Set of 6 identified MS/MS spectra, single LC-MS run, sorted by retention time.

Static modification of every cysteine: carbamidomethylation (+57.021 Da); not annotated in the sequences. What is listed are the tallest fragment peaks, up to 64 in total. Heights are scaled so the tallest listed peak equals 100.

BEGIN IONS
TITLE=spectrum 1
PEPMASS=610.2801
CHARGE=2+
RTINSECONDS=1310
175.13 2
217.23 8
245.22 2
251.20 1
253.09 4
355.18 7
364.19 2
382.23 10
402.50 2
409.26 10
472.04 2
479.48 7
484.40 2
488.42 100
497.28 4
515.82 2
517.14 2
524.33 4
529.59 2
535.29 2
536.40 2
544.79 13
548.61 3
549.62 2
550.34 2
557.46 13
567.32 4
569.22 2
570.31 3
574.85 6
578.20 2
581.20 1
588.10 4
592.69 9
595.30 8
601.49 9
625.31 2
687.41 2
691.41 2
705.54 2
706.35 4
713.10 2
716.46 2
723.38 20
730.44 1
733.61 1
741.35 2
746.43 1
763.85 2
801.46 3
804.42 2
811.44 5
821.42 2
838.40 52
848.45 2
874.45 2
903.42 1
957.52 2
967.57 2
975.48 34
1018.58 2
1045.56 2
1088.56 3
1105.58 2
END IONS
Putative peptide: MIHDQADYAR - 99%
Precursor error: +0.4 ppm
Stretches of unproven order: Y8-A9
Fragment ions:
175.13  y1
217.23  a2
364.19  b3-H2O
382.23  b3
409.26  y3
488.42  y8(2+)
497.28  b4
524.33  y4
544.79  y9(2+)
578.20  y5-NH3
595.30  y5
601.49  parent-H2O(2+)
625.31  b5
706.35  y6-NH3
723.38  y6
811.44  b7
821.42  y7-NH3
838.40  y7
975.48  y8
1088.56  y9

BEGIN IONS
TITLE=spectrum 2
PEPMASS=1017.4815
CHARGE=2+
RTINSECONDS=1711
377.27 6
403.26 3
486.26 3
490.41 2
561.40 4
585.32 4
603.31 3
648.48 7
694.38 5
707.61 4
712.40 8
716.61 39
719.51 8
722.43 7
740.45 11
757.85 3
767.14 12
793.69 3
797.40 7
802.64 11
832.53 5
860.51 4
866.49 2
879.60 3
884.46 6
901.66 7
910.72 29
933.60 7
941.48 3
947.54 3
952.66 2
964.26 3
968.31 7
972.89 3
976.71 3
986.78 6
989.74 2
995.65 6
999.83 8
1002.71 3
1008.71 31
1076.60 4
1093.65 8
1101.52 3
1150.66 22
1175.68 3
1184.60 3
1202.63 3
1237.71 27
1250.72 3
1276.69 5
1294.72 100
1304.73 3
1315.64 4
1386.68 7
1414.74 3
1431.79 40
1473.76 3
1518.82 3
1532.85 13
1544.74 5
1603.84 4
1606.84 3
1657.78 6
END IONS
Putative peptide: VDTDATHGSGCTLASAITTR - 99%
Precursor error: +0.0 ppm
Stretches of unproven order: V1-D2, T3-D4, T18-R20
Fragment ions:
377.27  y3
403.26  a4
490.41  y4
561.40  y5
585.32  b6-H2O
603.31  b6
648.48  y6
712.40  a7
716.61  y14(2+)
719.51  y7
722.43  b7-H2O
740.45  b7
767.14  y15(2+)
797.40  b8
802.64  y16(2+)
832.53  y8
866.49  b9-H2O
884.46  b9
910.72  y18(2+)
933.60  y9
941.48  b10
1008.71  parent-H2O(2+)
1076.60  y10-NH3
1093.65  y10
1101.52  b11
1150.66  y11
1184.60  b12-H2O
1202.63  b12
1237.71  y12
1276.69  y13-H2O
1294.72  y13
1315.64  b13
1386.68  b14
1414.74  y14-NH3
1431.79  y14
1473.76  b15
1532.85  y15
1544.74  b16
1603.84  y16
1657.78  b17

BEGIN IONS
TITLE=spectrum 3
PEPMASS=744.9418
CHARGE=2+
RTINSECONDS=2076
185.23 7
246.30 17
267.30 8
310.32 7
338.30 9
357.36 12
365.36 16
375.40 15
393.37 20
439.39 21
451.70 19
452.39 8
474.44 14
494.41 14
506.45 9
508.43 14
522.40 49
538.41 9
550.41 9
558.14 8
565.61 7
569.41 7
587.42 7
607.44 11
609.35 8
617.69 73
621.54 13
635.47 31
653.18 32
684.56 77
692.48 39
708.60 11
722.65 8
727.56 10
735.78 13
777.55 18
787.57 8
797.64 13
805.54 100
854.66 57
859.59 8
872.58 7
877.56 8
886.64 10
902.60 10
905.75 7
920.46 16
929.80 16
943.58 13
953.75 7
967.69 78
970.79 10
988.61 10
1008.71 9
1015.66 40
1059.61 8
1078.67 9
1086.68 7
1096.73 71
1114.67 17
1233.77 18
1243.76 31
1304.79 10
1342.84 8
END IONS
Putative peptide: ALAHELGIPLVEVK - 99%
Precursor error: -1.4 ppm
Stretches of unproven order: A1-L2
Fragment ions:
185.23  b2
246.30  y2
357.36  y3-H2O
365.36  a4
375.40  y3 or b4-H2O
393.37  b4
474.44  y4
494.41  a5
508.43  b10(2+)
522.40  b5
558.14  b11(2+)
569.41  y5-H2O
587.42  y5
607.44  a6
617.69  y11(2+)
635.47  b6
653.18  y12(2+)
684.56  y6
692.48  b7
777.55  a8
787.57  b8-H2O
797.64  y7
805.54  b8
854.66  y8
902.60  b9
967.69  y9
1015.66  b10
1086.68  a11
1096.73  y10
1114.67  b11
1233.77  y11
1243.76  b12
1304.79  y12
1342.84  b13

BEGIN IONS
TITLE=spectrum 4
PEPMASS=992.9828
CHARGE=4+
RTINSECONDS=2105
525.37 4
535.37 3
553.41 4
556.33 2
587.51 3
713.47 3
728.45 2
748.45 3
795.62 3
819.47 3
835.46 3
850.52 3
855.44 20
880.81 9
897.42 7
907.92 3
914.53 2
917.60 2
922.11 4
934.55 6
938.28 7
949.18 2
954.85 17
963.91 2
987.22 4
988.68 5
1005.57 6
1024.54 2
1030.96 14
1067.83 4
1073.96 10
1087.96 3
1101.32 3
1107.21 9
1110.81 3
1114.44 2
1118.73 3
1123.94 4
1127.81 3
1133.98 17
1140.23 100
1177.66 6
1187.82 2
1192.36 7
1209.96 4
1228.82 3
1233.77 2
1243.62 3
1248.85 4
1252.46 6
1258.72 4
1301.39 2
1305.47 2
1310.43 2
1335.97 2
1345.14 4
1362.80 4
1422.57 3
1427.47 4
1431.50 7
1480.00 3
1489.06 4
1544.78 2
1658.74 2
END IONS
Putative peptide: VGEGPLPTELDGDADEEALADDIREKGGEFGTVTGRPR - 90%
Precursor error: -0.4 ppm
Stretches of unproven order: V1-L6, E9-D13, A14-E16, E17-L19, A20-D22, I23-R38
Fragment ions:
535.37  b6-H2O
553.41  b6
880.81  y16(2+)
954.85  b19(2+) or y27(3+)
1030.96  y19(2+)
1073.96  y30(3+)
1107.21  y31(3+)
1133.98  y32-H2O(3+) or y32-NH3(3+)
1187.82  y22(2+)
1345.14  y25(2+)

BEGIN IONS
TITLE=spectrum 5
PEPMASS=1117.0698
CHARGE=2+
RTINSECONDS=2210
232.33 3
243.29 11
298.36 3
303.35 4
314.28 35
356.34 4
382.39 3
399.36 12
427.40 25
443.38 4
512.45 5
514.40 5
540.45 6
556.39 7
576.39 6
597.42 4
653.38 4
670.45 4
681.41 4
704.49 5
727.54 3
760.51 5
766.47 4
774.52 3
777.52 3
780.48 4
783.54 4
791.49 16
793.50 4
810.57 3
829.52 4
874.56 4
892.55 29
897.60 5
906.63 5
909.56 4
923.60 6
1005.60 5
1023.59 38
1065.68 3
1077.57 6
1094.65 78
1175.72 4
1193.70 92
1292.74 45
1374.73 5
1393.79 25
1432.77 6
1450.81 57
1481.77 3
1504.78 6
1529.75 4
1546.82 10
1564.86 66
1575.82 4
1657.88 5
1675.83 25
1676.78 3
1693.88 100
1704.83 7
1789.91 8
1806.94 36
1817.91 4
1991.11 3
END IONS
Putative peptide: IEALIENGTVVAMTSQCLAGR - 99%
Precursor error: +0.4 ppm
Stretches of unproven order: I1-E2, G20-R21
Fragment ions:
232.33  y2
243.29  b2
303.35  y3
314.28  b3
399.36  a4 or y4-NH3
427.40  b4
512.45  a5
540.45  b5
576.39  y5
597.42  y11(2+)
704.49  y6
766.47  b7-NH3
783.54  b7
791.49  y7
874.56  y8-H2O
892.55  y8
923.60  b9-H2O
1005.60  y9-H2O
1023.59  y9
1077.57  y10-NH3
1094.65  y10
1175.72  y11-H2O
1193.70  y11
1292.74  y12
1393.79  y13
1432.77  y14-H2O
1450.81  y14
1529.75  b15
1546.82  y15-H2O
1564.86  y15
1657.88  b16
1675.83  y16-H2O
1693.88  y16
1806.94  y17
1817.91  b17
1991.11  y19

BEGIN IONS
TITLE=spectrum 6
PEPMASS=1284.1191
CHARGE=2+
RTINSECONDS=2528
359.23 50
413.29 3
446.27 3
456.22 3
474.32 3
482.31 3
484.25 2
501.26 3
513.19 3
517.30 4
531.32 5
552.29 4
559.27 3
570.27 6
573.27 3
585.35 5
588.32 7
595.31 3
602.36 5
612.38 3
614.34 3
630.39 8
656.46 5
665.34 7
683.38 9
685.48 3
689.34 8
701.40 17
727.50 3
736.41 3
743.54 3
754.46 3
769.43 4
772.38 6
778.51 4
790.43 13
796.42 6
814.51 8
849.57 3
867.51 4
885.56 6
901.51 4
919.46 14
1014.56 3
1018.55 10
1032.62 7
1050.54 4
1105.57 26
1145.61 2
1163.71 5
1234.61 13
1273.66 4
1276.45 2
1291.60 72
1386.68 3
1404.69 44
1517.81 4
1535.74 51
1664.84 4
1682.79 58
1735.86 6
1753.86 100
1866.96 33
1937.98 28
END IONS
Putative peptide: LSTEQAAIAFMLGESVETSAGDPSR - 99%
Precursor error: +0.6 ppm
Stretches of unproven order: L1-Q5, S19-G21, P23-R25
Fragment ions:
359.23  y3
413.29  b4-H2O
456.22  y4-H2O
474.32  y4
559.27  b5
585.35  y6-NH3
612.38  b6-H2O
630.39  b6
683.38  b7-H2O
689.34  y7
701.40  b7
772.38  y8-H2O
790.43  y8
796.42  b8-H2O
814.51  b8
867.51  b9-H2O
885.56  b9
901.51  y9-H2O
919.46  y9
1014.56  b10-H2O
1018.55  y10
1032.62  b10
1105.57  y11
1145.61  b11-H2O
1163.71  b11
1234.61  y12
1273.66  y13-H2O
1291.60  y13
1386.68  y14-H2O
1404.69  y14
1517.81  y15-H2O
1535.74  y15
1664.84  y16-H2O
1682.79  y16
1735.86  y17-H2O
1753.86  y17
1866.96  y18
1937.98  y19

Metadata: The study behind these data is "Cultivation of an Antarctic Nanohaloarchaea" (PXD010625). The study cultivates the Antarctic nanohaloarchaeon Candidatus Nanohaloarchaeum antarcticus and shows it depends on the haloarchaeal host Halorubrum lacusprofundi. Proteomics of an enrichment co-culture rich in the nanohaloarchaeon assessed its metabolic pathways and the very large SPEARE protein. Protein from one culture was separated by gel electrophoresis into molecular-weight slices, and each slice was analysed. Sample details: run type: fraction series; organism: Candidatus Nanohaloarchaeum antarcticus with Halorubrum lacusprofundi (enrichment co-culture); material: cells (whole cell protein extract); extract: SDS-PAGE gel slice, in-gel trypsin digest; fraction: gel slice 52-95 kDa. Digestion protease: trypsin. The measurements were made on Orbitrap Fusion Lumos. Low-resolution MS/MS; allow 0.5 m/z on fragment masses.